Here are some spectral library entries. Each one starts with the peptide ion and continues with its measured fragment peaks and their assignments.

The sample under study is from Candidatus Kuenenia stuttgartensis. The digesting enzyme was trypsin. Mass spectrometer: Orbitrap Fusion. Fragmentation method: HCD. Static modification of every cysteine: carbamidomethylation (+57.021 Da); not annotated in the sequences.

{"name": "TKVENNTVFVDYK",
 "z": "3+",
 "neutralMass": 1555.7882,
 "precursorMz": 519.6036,
 "mz": [120.082,129.103,130.087,136.077,147.114,149.046,167.057,173.130,178.055,201.125,212.141,219.151,229.120,230.151,247.146,251.104,281.053,292.168,299.064,300.063,310.178,311.210,329.221,335.166,336.176,343.679,344.979,359.031,362.174,362.687,371.201,371.691,376.685,385.198,394.203,407.195,412.221,415.039,420.735,421.225,425.206,458.264,461.242,497.243,524.275,525.237,540.245,555.281,558.255,572.308,624.303,651.314,669.324,671.345,686.352,752.362,769.389,770.375,770.413,787.400,868.459,869.442,871.462,886.469],
 "RelativeIntensity": [212,366,54,79,142,27,45,36,30,45,35,165,41,132,134,40,29,57,209,35,640,26,53,33,27,40,35,28,274,54,85,40,57,123,73,27,37,50,71,31,315,55,35,68,233,37,40,40,40,62,27,31,91,999,122,58,163,64,282,158,27,28,40,33],
 "ann": ["Imm-F","y1-H2O","y1-NH3","Imm-Y","y1","","","int(TV-CO)","","int(TV)","b2-H2O","int(VF-CO)","int(VE)","b2","int(VF)","","","y2-H2O","","","y2","b3-H2O","b3","b6-NH3^2+","y5^2+","b6^2+","","","int(FVD)","","","","","b7-H2O^2+","b7^2+","y3-H2O","","","","","y3","b4","int(VFVD)","","y4","int(FVDY)","","b5-NH3","","b5","","","b6-NH3","y5","b6","","b7-H2O","b7-NH3","y6","b7","b8-H2O","b8-NH3","y7","b8"]}
ID confidence: 0.99

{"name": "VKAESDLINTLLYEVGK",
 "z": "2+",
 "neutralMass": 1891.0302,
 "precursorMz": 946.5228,
 "mz": [124.016,129.103,131.494,131.647,139.907,140.004,140.053,149.062,149.077,149.183,149.187,159.114,159.162,159.166,159.183,159.305,170.329,170.348,170.432,170.483,173.472,178.054,182.708,182.823,196.495,196.616,204.135,210.026,211.895,212.030,228.136,228.172,229.331,248.840,248.859,270.970,296.165,299.209,303.204,325.042,357.179,358.359,397.075,432.247,595.312,630.313,708.396,743.398,821.481,856.482,896.993,897.494,938.023,1036.572,1149.658,1184.657,1262.743,1298.746,1377.771,1464.801,1465.803,1594.845,1664.883,1665.884],
 "RelativeIntensity": [133,999,106,136,98,113,101,101,100,99,95,104,106,99,94,104,119,97,118,103,449,283,115,127,125,125,413,177,116,111,171,346,106,102,95,104,109,147,295,109,194,123,112,231,385,188,231,112,116,169,124,190,149,427,228,140,142,114,100,183,204,125,233,407],
 "ann": ["","y1-H2O","","","","","","","","","","","","","","","","","","","","","","","","","y2","","","","","b2","","","","","","b3","y3","","","","","y4","y5","b6","y6","b7","y7","b8","y16^2+","y16^2+ isotope","p-NH3^2+","y9","y10","b11","y11","","y12","y13","y13 isotope","","y15","y15 isotope"]}
ID confidence: 0.99